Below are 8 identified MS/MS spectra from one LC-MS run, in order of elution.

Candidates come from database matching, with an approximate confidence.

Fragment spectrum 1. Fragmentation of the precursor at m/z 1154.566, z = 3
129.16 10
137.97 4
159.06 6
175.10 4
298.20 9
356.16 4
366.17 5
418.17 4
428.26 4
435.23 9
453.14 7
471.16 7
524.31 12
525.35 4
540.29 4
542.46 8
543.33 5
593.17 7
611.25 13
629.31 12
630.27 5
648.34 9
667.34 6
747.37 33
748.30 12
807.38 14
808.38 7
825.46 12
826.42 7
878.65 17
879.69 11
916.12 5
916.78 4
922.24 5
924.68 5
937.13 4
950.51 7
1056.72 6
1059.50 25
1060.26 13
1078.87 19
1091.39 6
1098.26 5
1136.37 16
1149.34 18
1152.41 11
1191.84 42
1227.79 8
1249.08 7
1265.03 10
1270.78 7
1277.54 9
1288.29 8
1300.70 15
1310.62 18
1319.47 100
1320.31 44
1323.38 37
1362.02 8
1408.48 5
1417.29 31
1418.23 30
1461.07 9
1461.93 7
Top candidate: ASAGPSASPVPSAPSSPRPAAALPASESTDPASGSSNK
How sure: 90%
Close rivals: -
Fragment assignments:
1319.47 y28^2+
1191.84 y25^2+
747.37 y8
1417.29 y30^2+
1059.50 y34^3+
1310.62 y28-17^2+ or y28-18^2+
1300.70 b29^2+
807.38 b10-18
611.25 b8-18
629.31 b8
825.46 b10
524.31 b7-18
748.30 y8 13C
129.16 y1-18
1461.07 y31^2+
435.23 y4
542.46 b7
471.16 b6
453.14 b6-18
808.38 b10-18 13C
826.42 b10 13C
1270.78 y27^2+
159.06 b2
630.27 b8 13C
366.17 b5-18
418.17 y4-17
525.35 b7-18 13C

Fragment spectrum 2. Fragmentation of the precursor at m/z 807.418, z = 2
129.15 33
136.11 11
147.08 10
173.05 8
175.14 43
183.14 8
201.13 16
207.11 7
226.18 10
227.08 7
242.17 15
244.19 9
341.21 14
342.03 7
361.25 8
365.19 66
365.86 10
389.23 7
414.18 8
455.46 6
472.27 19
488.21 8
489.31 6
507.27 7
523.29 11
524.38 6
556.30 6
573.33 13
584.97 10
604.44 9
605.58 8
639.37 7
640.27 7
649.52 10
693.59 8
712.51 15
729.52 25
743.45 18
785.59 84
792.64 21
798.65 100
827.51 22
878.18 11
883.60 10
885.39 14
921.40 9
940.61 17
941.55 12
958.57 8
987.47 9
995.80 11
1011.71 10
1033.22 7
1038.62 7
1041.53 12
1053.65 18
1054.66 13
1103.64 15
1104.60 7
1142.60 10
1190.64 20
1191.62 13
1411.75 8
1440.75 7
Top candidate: ATSFSYLDRTPSLR
How sure: 90%
Close rivals: -
Fragment assignments:
798.65 precursor-18^2+
175.14 y1
729.52 y6
827.51 y7-17
1190.64 y10-17
472.27 y4
940.61 y8-17
242.17 b3-18
712.51 y6-17 or y12-18^2+
1103.64 y9-17
885.39 b8
573.33 y5
1191.62 y10-17 13C
941.55 y8-17 13C
1041.53 b9
136.11 imm. Y
1142.60 b10
604.44 y10^2+
1411.75 a13
173.05 b2
389.23 b4-18
639.37 b6-18
1104.60 y9-17 13C
556.30 y5-17

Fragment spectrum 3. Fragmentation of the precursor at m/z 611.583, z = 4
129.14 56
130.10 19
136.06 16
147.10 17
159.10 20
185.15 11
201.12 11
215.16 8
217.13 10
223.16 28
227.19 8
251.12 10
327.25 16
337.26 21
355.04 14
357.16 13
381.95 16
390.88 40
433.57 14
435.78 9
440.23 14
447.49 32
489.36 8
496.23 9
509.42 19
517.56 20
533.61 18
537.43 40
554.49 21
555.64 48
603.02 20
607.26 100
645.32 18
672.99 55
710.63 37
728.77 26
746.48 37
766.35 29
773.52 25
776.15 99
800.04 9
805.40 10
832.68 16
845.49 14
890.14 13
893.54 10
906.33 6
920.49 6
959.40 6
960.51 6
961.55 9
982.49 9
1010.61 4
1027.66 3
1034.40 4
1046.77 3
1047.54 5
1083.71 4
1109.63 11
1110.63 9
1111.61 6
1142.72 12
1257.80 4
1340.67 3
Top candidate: RVAPLKDLPINDEHVTAGPSWK
How sure: 99%
Close rivals: -
Fragment assignments:
607.26 precursor-18^4+
776.15 y14^2+
129.14 a1 or y1-18
555.64 y15^3+
390.88 b7^2+
537.43 b5
746.48 y7
447.49 b8^2+
517.56 y4 or y14^3+
159.10 imm. W
509.42 a5
645.32 y6
147.10 y1
327.25 b3
832.68 y15^2+
845.49 y8
890.14 y16^2+
893.54 b8
800.04 b14^2+
496.23 b9^2+
982.49 y9
1010.61 y18^2+
1340.67 y12

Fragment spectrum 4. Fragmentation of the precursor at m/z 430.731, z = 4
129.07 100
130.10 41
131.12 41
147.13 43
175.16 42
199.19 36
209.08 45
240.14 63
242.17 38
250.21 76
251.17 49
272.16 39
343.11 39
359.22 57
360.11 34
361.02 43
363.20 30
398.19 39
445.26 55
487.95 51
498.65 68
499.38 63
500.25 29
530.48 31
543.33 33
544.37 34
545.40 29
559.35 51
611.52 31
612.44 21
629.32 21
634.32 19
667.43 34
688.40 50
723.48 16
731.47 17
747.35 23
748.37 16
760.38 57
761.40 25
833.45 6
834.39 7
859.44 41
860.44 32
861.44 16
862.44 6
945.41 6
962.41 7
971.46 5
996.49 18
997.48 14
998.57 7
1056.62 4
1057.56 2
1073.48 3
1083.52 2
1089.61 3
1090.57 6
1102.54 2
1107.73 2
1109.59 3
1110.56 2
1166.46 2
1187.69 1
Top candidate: IQQQLIHVMEHICK
How sure: 99%
Close rivals: -
Fragment assignments:
129.07 y1-18
250.21 y2
498.65 y8^2+
760.38 y6
147.13 y1
859.44 y7
242.17 b2
363.20 y3
500.25 y4
761.40 y6 13C
629.32 y5
996.49 y8
997.48 y8 13C
1109.59 y9
1110.56 y9 13C

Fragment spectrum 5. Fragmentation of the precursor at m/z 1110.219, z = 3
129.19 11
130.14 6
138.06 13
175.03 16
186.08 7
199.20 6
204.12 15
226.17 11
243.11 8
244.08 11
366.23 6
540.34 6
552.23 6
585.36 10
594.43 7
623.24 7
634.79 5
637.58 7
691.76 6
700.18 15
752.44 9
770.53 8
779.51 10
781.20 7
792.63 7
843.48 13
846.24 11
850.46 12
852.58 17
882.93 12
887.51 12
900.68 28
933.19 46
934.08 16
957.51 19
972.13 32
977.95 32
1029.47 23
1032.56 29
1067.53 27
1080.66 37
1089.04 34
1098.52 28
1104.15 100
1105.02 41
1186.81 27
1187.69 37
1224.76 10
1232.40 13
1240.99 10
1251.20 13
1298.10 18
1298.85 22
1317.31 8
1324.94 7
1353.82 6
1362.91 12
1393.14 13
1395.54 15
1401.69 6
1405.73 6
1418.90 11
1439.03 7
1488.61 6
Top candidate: KPQVSPGDVENYKDKDTEEPDQPFPSLLR
How sure: 99%
Close rivals: -
Fragment assignments:
1104.15 precursor-18^3+
1080.66 b19^2+
1067.53 y28^3+
1186.81 b21^2+
1298.85 y11 or b23^2+
957.51 y8
175.03 y1
1395.54 y24^2+
843.48 b15^2+
226.17 b2
779.51 b14^2+
585.36 y5
770.53 b14-18^2+
637.58 b6
1439.03 y25^2+
1488.61 y26^2+
540.34 b5
634.79 b17^3+

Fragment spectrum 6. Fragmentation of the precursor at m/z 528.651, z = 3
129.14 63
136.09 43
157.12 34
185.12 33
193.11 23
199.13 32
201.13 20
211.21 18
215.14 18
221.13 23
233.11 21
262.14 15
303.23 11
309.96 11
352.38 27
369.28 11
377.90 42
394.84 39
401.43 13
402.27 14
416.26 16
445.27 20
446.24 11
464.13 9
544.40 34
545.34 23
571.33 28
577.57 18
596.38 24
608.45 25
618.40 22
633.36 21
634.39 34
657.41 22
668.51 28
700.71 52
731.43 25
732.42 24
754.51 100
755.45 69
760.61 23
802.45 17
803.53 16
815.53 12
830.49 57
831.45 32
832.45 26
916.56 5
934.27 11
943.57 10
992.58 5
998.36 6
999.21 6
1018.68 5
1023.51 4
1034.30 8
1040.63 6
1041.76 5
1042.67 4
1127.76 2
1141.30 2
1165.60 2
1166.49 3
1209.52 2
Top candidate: ALYNRLVPLVNGVR
How sure: 99%
Close rivals: -
Fragment assignments:
754.51 y7
830.49 b7
700.71 y12^2+
136.09 imm. Y
377.90 y7^2+
157.12 a2 or y1-18
544.40 y5
185.12 b2
831.45 b7 13C
731.43 b6
657.41 y6
618.40 b5 or b11-18^2+
445.27 y4
309.96 b5^2+
464.13 b8^2+
1040.63 b9
1023.51 b9-17

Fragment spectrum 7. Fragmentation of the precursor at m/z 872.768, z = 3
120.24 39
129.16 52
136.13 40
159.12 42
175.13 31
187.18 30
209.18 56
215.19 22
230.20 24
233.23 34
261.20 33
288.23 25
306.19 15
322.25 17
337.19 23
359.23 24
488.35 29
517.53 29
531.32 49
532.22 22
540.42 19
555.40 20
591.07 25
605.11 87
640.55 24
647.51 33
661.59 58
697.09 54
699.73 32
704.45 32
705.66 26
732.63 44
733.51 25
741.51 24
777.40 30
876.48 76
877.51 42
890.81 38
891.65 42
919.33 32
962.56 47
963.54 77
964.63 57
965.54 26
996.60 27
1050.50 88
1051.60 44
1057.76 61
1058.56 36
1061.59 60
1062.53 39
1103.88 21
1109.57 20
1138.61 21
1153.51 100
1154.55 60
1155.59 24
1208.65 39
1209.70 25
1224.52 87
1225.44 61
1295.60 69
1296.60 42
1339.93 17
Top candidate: TKVKFDDGAVFLAACSSGDTDEVLK
How sure: 99%
Close rivals: -
Fragment assignments:
1153.51 y11
1050.50 y10
1224.52 y12
605.11 b11^2+
963.54 y9
876.48 y8
1295.60 y13
1225.44 y12 13C
1154.55 y11 13C
1061.59 b10
661.59 b12^2+
964.63 y9 13C
697.09 b13^2+
129.16 y1-18
531.32 b10^2+
962.56 b9
732.63 b14^2+
1051.60 y10 13C
1296.60 y13 13C
877.51 y8 13C
1208.65 b11
120.24 imm. F
1062.53 b10 13C
704.45 y6
488.35 y4
1209.70 b11 13C
359.23 y3
230.20 b2

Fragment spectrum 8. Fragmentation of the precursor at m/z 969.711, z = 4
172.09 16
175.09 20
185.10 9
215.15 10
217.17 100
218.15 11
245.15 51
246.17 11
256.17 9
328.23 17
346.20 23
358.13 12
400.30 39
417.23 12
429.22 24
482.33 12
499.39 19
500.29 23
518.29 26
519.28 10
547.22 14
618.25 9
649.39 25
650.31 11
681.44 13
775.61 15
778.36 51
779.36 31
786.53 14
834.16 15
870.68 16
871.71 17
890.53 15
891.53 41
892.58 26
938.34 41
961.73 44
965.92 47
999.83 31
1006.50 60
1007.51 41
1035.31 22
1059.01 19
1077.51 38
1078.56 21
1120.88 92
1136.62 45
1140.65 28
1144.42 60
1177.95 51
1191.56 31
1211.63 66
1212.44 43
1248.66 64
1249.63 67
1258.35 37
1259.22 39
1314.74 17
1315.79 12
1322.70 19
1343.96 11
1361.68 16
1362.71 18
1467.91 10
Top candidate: MLTTAGQAAVGSGDAHGDRSVFADAQLGNADIEMTLER
How sure: 90%
Close rivals: -
Fragment assignments:
217.17 a2
1211.63 y36^3+
1248.66 y11
1006.50 y8
245.15 b2
778.36 y6
1177.95 y35^3+
891.53 y7
1007.51 y8 13C
1077.51 y9
1258.35 b26^2+
779.36 y6 13C
1191.56 y10
518.29 y4 or b5
892.58 y7 13C
649.39 y5
429.22 b4-18
500.29 b5-18 or y4-18
346.20 b3
1078.56 y9 13C
175.09 y1
1314.74 b27^2+
328.23 b3-18
1361.68 y12
681.44 y12^2+
417.23 y3
650.31 y5 13C

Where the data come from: Origin (species): Mus musculus. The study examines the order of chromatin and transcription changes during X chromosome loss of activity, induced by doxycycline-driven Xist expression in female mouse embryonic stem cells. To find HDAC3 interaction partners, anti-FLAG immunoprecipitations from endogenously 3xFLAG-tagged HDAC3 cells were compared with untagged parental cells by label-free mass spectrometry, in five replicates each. The sample: strain: TX1072 female embryonic stem cell line or derived clone; material: embryonic stem cell nuclear extract; extract: anti-FLAG immunoprecipitation, on-bead digest. For digestion, trypsin was used. Spectra were recorded on Orbitrap Fusion using HCD fragmentation. Expect fragment mass errors of up to 0.5 m/z.